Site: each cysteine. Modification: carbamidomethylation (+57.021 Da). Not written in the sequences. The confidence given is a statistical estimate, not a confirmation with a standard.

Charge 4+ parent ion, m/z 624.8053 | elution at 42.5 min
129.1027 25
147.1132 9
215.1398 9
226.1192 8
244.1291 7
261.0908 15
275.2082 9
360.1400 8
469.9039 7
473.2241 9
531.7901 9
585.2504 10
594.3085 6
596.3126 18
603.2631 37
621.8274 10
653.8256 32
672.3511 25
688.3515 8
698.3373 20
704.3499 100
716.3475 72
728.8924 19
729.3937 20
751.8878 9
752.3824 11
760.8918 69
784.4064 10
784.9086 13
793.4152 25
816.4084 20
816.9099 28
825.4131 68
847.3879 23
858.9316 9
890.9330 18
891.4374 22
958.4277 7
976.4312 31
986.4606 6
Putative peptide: DKTEELMELTDEQRNELM(+15.99)KK 99%
Modified residues: oxidation on M18
Calculated monoisotopic mass: 2495.1884 Da
Precursor mass error: +1.5 ppm
Protein: Ubiquitin carboxyl-terminal hydrolase 47 (USP47, Q96K76)
Location: 1319-1338
Taxon: Homo sapiens
Marked peaks: 129.10 is y1-H2O, 147.11 is y1, 215.14 is internal LT, 226.12 is b2-H2O, 244.13 is b2, 261.09 is internal ME, 275.21 is y2, 360.14 is internal TEE, 469.90 is y11+++, 473.22 is internal TEEL, 531.79 is y8++, 585.25 is b5-H2O, 596.31 is y9++, 603.26 is b5, 621.83 is y10-CH4SO++, 653.83 is y10++, 672.35 is y11-CH4SO++, 688.35 is a6, 698.34 is b6-H2O, 704.35 is y11++, 716.35 is b6, 728.89 is y12-CH4SO++, 729.39 is y12-CH4SO++ 13C, 751.89 is y12-H2O++, 752.38 is y12-NH3++, 760.89 is y12++, 793.42 is y13-CH4SO++, 816.41 is y13-H2O++, 816.91 is y13-H2O++ 13C, 825.41 is y13++, 847.39 is b7, 858.93 is y14-CH4SO++, 890.93 is y14++, 891.44 is y14++ 13C, 958.43 is b8-H2O, 976.43 is b8

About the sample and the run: The sample material stems from Homo sapiens. The sample was digested using trypsin. Fragmentation technique: HCD.